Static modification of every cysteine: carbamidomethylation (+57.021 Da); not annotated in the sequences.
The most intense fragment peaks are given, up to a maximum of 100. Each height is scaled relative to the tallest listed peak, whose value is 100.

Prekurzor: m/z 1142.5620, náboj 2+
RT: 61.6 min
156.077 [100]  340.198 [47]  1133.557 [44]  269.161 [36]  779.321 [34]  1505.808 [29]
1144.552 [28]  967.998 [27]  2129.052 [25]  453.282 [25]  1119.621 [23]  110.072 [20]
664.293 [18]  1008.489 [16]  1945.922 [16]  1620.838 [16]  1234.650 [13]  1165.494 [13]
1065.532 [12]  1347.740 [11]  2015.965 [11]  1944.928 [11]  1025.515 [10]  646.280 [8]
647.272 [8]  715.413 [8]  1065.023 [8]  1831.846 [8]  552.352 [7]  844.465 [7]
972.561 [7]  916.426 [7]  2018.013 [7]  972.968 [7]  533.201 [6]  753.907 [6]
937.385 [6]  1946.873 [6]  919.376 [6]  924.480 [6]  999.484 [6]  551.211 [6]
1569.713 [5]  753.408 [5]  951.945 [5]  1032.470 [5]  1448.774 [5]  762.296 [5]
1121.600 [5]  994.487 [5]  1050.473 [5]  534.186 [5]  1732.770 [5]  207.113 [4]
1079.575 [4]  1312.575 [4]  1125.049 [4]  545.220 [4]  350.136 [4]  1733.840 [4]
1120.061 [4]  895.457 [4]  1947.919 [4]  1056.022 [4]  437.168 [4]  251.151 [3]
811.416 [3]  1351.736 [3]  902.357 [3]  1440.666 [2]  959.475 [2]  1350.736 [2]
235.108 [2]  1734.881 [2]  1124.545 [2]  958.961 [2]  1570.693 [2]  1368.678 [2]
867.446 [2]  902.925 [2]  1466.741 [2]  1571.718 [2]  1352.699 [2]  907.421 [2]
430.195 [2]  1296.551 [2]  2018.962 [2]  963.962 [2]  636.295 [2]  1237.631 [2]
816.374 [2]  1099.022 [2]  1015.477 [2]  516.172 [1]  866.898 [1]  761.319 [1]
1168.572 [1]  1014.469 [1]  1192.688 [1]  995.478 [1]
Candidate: SFDSNLDGTLDFKEYVIALH (99%)
Chemical formula: C104H154N24O34; Calculated mass: 2283.1059 Da; Mass error: +1.5 ppm; Bonds covered: 18 of 19; From protein: Recoverin (RCVRN, P35243); Residues the ladder does not order: S1-F2
Assignments:
ion	m/z
imm(H)	110.072
y1+	156.077
a2+	207.113
b2+	235.108
y2-H2O+	251.151
y2+	269.161
y3+	340.198
b3+	350.136
int(DSNL)	430.195
b4+	437.168
y4+	453.282
b5-H2O+	533.201
b5-NH3+	534.186
b5+	551.211
y5+	552.352
b6-H2O+	646.280
b6-NH3+	647.272
b6+	664.293
y6+	715.413
y13++	753.408
y13++ M+1	753.907
b7-H2O+	761.319
b7-NH3+	762.296
b7+	779.321
y7+	844.465
b15++	866.898
b16-H2O++	907.421
b16++	916.426
b9-H2O+	919.376
y16++	924.480
b9+	937.385
y17-NH3++	959.475
b17-H2O++	963.962
y17++	967.998
y8+	972.561
b17++	972.968
b18-H2O++	999.484
b18++	1008.489
y18++	1025.515
b10-H2O+	1032.470
b10+	1050.473
b19-H2O++	1056.022
b19++	1065.023
b19++ M+1	1065.532
y9+	1119.621
prec-H2O++	1133.557
b11+	1165.494
y10+	1234.650
b12+	1312.575
y11+	1347.740
b13+	1440.666
y12+	1448.774
y13+	1505.808
b14+	1569.713
y14+	1620.838
b15+	1732.770
b16+	1831.846
b17+	1944.928
b17+ M+1	1945.922
b18+	2015.965
b19+	2129.052

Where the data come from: Source species: Homo sapiens. Frag. method: HCD.